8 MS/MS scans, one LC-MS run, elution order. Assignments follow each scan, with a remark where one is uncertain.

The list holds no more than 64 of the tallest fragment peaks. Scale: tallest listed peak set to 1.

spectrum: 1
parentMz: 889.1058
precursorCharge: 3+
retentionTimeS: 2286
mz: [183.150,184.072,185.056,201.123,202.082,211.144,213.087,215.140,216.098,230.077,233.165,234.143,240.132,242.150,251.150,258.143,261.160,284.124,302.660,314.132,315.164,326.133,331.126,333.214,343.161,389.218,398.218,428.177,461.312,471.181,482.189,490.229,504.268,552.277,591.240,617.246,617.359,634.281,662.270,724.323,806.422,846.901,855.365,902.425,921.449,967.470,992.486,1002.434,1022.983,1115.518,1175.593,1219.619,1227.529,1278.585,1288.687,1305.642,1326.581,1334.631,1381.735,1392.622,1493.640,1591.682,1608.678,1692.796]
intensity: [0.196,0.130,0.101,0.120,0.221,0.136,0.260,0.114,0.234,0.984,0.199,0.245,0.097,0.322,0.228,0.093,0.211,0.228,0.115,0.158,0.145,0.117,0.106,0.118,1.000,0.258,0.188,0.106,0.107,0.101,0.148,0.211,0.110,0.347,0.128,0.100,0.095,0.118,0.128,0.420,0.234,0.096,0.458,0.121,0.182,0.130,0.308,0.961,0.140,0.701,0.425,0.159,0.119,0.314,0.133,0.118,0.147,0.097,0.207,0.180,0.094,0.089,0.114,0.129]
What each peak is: y(2) 234.143 | y(3) 333.214 | y(4) 461.312 | y(7) 806.422 | y(8) 921.449 | y(9) 992.486 | y(11) 1219.619 | y(12) 1334.631 | y(15) 1692.796 | y(15)^2 846.901 | y(17)^2 967.470 | b(2) 230.077 | b(3) 343.161 | b(4) 490.229 | y(16)-17^2 902.425 | y(18)-17^2 1022.983 | b(3)-17 326.133 | a(2) 202.082 | a(3) 315.164 | internal FLQ 389.218
Interpretation: NDIFLQLQTEQDNLADSEEKVSK isolated at M+1 0.99
Molecular formula: C113H182N30O44 | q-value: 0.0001 | From protein: Myosin heavy chain (EmuJ_000920900, A0A068YE18) | Observed mass: 2664.296 Da (M+1 peak) | Residues whose order the peaks leave open: N1-D2, L5-Q6, L7-Q8, T9-Q11, N13-L14, S17-E19, S22-K23

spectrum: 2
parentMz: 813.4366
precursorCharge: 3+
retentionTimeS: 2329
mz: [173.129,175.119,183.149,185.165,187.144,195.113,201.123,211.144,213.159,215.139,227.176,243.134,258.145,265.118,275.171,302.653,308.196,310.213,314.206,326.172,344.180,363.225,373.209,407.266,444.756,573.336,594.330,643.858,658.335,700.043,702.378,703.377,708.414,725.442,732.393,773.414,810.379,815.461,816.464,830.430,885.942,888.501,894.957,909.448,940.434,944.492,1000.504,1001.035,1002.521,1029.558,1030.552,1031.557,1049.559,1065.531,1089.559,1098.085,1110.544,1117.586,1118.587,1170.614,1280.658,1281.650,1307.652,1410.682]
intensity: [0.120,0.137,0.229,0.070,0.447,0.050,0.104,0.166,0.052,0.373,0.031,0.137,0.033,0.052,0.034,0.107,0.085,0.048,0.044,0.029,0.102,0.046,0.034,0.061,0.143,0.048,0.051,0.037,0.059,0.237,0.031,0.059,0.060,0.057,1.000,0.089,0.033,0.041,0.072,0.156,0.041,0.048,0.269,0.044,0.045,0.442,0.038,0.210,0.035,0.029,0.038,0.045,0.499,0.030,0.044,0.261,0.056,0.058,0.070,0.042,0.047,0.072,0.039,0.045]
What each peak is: y(1) 175.119 | y(6) 725.442 | y(6)^2 363.225 | y(7) 888.501 | y(7)^2 444.756 | y(10)^2 594.330 | y(13)^2 773.414 | y(14)^2 830.430 | y(15)^2 894.957 | y(16)^2 944.492 | y(17)^2 1001.035 | y(18)^2 1049.559 | y(18)^3 700.043 | y(19)^2 1098.085 | y(19)^3 732.393 | b(2) 243.134 | y(6)-17 708.414 | a(2) 215.139 | internal PI-28 183.149 | internal IV-28 185.165 | internal PP 195.113 | internal PI 211.144 | internal IV 213.159 | internal PPI 308.196 | internal PIV 310.213 | internal PPIV 407.266
Interpretation: LEPPIVENC[+57.0215]VVGIEYPSPLRR isolated at M+1 0.99
Molecular formula: C109H177N29O32S | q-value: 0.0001 | From protein: Glutathione synthetase (EmuJ_000700600, A0A068YBB2) | Observed mass: 2437.288 Da (M+1 peak) | Residues whose order the peaks leave open: L1-E2, C9-V11, G12-E14, P16-R20

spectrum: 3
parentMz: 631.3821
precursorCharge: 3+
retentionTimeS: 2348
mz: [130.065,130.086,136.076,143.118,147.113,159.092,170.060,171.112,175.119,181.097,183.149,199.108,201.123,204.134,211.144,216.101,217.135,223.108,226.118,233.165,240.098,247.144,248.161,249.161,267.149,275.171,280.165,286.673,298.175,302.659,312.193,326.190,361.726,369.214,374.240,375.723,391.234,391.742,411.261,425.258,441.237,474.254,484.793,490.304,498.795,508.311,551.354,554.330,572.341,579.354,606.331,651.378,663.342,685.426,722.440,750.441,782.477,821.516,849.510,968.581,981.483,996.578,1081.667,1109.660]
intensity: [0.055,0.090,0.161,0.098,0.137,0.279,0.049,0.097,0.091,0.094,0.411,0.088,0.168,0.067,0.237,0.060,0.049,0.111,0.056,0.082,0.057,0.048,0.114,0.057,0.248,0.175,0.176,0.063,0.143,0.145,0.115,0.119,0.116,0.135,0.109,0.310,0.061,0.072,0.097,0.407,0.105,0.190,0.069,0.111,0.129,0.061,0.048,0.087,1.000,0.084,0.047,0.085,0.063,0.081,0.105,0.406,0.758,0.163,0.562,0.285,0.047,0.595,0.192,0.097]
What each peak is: y(1) 147.113 | y(2) 204.134 | y(3) 275.171 | y(4) 374.240 | y(6) 572.341 | y(6)^2 286.673 | y(7) 685.426 | y(8) 782.477 | y(8)^2 391.742 | b(3) 441.237 | b(5) 651.378 | b(5)^2 326.190 | b(6) 750.441 | b(6)^2 375.723 | b(7) 849.510 | b(7)^2 425.258 | b(8) 996.578 | b(8)^2 498.795 | b(9) 1109.660 | y(1)-17 130.086 | y(6)-18 554.330 | a(7) 821.516 | a(8) 968.581 | a(9) 1081.667 | internal VA-28 143.118 | internal VA 171.112 | internal PT-18 181.097 | internal PI-28 183.149 | internal PT 199.108 | internal TV 201.123 | internal PI 211.144 | internal VF 247.144 | internal PTV-18 280.165 | internal PTV 298.175 | internal LPT 312.193 | internal PTVA 369.214 | internal LPTV 411.261 | internal PLPTV 508.311 | internal PLPTVA 579.354
Interpretation: FHRPIVVFIPLPTVAGK isolated at M+1 0.99
Molecular formula: C93H147N23O19 | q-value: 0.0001 | From protein: Ankyrin (A0A068Y9K1) | Observed mass: 1891.124 Da (M+1 peak) | Residues whose order the peaks leave open: F1-R3, P4-I5, P12-T13

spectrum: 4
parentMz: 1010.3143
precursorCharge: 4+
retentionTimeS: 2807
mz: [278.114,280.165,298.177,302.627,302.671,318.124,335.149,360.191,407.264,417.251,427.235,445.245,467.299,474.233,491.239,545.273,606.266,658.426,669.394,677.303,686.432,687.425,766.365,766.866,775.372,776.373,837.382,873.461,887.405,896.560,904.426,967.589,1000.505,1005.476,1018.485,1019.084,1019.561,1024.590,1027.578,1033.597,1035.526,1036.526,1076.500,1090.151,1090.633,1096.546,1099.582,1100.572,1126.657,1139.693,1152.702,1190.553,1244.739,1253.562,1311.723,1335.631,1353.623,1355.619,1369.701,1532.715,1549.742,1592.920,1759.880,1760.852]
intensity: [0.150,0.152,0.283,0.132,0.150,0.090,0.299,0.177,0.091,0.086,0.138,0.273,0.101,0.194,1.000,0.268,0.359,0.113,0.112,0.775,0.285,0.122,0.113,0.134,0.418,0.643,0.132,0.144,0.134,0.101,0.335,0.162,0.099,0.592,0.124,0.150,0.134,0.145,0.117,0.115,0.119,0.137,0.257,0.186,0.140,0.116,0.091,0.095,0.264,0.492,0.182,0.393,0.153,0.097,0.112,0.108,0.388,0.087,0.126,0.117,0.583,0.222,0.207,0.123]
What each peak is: y(2) 335.149 | y(4) 491.239 | y(5) 606.266 | y(6) 677.303 | y(7) 776.373 | y(8) 904.426 | y(9) 1005.476 | y(10) 1076.500 | y(11) 1190.553 | y(12) 1353.623 | y(14) 1549.742 | y(14)^2 775.372 | y(16) 1759.880 | b(6) 686.432 | b(8) 896.560 | b(9) 967.589 | b(11) 1152.702 | b(19)^2 1033.597 | b(20)^2 1090.151 | b(21)^2 1139.693 | b(23)^2 1244.739 | y(2)-17 318.124 | y(8)-17 887.405 | y(12)-18 1335.631 | y(14)-17 1532.715 | y(14)-18^2 766.365 | y(14)-17^2 766.866 | b(6)-17 669.394 | b(19)-18^2 1024.590 | a(6) 658.426 | internal YN 278.114 | internal PVT-18 280.165 | internal PVT 298.177 | internal PVY 360.191 | internal VPIP 407.264 | internal PVTF 445.245 | internal PLAGK 467.299 | internal PVYN 474.233 | internal PVYNA 545.273
Interpretation: KLPVTFPLAGKPPKELFTTLVPIPVYNATQVADGVC[+57.0215]R isolated at M+1 0.99
Molecular formula: C188H302N46O50S | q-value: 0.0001 | From protein: Programmed cell death 6 interacting protein (EmuJ_000997550, A0A068YG08) | Observed mass: 4037.228 Da (M+1 peak) | Residues whose order the peaks leave open: K1-F6, P7-L8, G10-K11, P12-T19, P22-I23, P24-V25, G34-V35, C36-R37

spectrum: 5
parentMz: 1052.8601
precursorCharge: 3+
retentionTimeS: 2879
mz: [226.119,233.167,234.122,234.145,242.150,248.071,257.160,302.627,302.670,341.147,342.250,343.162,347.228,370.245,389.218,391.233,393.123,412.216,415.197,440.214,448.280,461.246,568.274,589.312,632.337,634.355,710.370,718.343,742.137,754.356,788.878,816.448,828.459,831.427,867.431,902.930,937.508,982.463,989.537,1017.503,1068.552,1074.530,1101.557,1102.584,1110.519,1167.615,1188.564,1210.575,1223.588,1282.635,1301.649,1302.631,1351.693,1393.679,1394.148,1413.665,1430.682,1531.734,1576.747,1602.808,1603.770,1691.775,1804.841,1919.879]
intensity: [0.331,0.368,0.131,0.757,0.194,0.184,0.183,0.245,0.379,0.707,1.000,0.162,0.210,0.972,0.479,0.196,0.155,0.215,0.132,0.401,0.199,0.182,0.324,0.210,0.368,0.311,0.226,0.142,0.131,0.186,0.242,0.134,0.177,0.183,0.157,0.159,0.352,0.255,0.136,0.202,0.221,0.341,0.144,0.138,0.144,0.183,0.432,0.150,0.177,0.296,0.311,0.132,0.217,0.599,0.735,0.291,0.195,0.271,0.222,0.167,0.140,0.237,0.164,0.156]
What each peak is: y(2) 234.145 | y(3) 347.228 | y(4) 448.280 | y(5) 634.355 | y(8) 1068.552 | y(9) 1167.615 | y(10) 1282.635 | y(11) 1413.665 | y(12) 1576.747 | y(12)^2 788.878 | y(13) 1691.775 | y(14) 1804.841 | y(14)^2 902.930 | y(15) 1919.879 | y(19)^2 1223.588 | y(22)^2 1393.679 | b(3) 257.160 | b(4) 370.245 | b(7) 710.370 | b(9) 937.508 | b(12) 1351.693 | a(4) 342.250 | internal AGI 242.150 | internal PQD 341.147 | internal QDV 343.162 | internal WLD 415.197 | internal PQDV 440.214 | internal PQDVQ 568.274
Interpretation: KAGIPQDVQWLDIDYMDVYRDWTLSK isolated at M+1 0.99
Molecular formula: C144H215N35O43S | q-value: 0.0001 | From protein: Lysosomal alpha glucosidase (EmuJ_000141000, A0A077RD32) | Observed mass: 3155.558 Da (M+1 peak) | Residues whose order the peaks leave open: K1-G3, P5-D7, V8-Q9, W10-L11, Y19-D21, S25-K26

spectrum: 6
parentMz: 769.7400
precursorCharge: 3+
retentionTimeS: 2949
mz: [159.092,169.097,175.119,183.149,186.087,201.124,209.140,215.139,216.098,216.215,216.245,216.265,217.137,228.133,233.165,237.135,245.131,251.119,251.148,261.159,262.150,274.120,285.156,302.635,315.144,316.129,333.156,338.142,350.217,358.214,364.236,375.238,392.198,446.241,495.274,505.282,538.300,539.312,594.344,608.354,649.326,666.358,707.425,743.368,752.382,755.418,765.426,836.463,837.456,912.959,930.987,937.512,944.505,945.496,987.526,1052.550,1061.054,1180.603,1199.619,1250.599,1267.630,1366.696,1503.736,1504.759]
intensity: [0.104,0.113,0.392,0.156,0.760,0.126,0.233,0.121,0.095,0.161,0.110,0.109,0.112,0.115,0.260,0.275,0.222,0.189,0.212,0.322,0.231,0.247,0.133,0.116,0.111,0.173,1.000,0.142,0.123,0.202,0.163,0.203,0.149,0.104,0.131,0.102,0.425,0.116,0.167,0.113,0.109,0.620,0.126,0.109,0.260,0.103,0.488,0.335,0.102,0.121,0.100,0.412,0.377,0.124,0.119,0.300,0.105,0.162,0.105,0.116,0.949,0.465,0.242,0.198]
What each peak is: y(1) 175.119 | y(2) 262.150 | y(3) 375.238 | y(4) 538.300 | y(5) 666.358 | y(6) 765.426 | y(7) 836.463 | y(8) 937.512 | y(10) 1180.603 | y(11) 1267.630 | y(12) 1366.696 | y(13)^2 752.382 | y(16)^2 930.987 | y(17)^2 987.526 | y(18)^2 1061.054 | b(2) 186.087 | b(3) 333.156 | b(4) 446.241 | y(5)-17 649.326 | y(11)-17 1250.599 | b(3)-18 315.144 | b(3)-17 316.129 | internal LS 201.124 | internal HV-28 209.140 | internal SQ 216.098 | internal LM-28 217.137 | internal VQ 228.133 | internal FL-28 233.165 | internal HV 237.135 | internal LM 245.131 | internal LH 251.148 | internal FL 261.159 | internal LHV 350.217 | internal LML 358.214 | internal LLH 364.236 | internal FLM 392.198 | internal MLLH 495.274 | internal FLML 505.282
Interpretation: NAFLMLLHVSQDTAVQYLSR isolated at M+1 0.99
Molecular formula: C103H164N28O30S | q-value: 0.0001 | From protein: Coatomer subunit beta (EmuJ_000777200, A0A068Y5X9) | Observed mass: 2306.198 Da (M+1 peak) | Residues whose order the peaks leave open: N1-A2, M5-L7, Q11-D12

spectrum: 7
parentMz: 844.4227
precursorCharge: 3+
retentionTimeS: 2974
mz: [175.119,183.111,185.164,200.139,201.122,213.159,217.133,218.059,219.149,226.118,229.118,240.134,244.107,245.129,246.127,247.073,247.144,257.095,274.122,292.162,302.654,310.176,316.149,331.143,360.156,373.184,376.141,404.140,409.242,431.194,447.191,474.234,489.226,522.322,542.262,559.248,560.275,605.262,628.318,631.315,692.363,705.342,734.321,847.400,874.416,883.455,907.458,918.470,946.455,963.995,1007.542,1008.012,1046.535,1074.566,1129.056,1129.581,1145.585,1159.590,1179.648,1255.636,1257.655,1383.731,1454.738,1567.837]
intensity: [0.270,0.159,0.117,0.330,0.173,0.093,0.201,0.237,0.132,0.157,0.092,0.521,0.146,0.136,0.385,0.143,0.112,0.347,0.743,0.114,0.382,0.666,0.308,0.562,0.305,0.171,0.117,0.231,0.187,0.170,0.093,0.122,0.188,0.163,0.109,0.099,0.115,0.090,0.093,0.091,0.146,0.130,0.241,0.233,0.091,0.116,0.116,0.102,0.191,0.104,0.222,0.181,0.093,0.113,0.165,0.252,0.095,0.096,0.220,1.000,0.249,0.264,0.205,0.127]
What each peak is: y(2) 310.176 | y(3) 409.242 | y(4) 522.322 | y(7) 883.455 | y(10) 1255.636 | y(10)^2 628.318 | y(11) 1383.731 | y(11)^2 692.363 | y(12) 1454.738 | y(13) 1567.837 | y(15)^2 907.458 | y(16)^2 963.995 | y(17)^2 1007.542 | y(19)^2 1129.056 | b(2) 274.122 | b(3) 331.143 | y(2)-18 292.162 | a(2) 246.127 | internal SLD 316.149 | internal LDM 360.156 | internal PFQ 373.184 | internal DMLA 431.194 | internal SLDM 447.191 | internal PFQT 474.234
Interpretation: LC[+57.0215]GWSLDMLAKPFQTMELVYK isolated at M+1 0.99
Molecular formula: C116H180N26O31S3 | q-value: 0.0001 | From protein: Dynein intermediate chain (A0A068Y7Y7) | Observed mass: 2530.246 Da (M+1 peak) | Residues whose order the peaks leave open: L1-C2, D7-M8, P12-Q14, T15-E17, Y20-K21

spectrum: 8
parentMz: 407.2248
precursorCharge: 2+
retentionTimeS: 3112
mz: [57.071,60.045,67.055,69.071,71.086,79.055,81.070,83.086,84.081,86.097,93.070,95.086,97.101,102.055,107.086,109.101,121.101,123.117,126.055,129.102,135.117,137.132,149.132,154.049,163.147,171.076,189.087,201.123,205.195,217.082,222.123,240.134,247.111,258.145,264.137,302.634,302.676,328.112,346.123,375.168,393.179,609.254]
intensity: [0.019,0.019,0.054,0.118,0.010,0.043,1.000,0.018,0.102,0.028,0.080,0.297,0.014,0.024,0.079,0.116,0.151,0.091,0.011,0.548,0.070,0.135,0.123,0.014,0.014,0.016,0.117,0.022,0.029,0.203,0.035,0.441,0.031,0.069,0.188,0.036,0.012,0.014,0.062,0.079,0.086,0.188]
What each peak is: no ion series assigned
Interpretation: unknown
Observed mass: 812.435 Da

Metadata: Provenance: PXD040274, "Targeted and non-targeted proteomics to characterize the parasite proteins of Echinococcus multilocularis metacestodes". The material is from Echinococcus multilocularis. Proteolytic enzyme: trypsin. The method of fragmentation was HCD.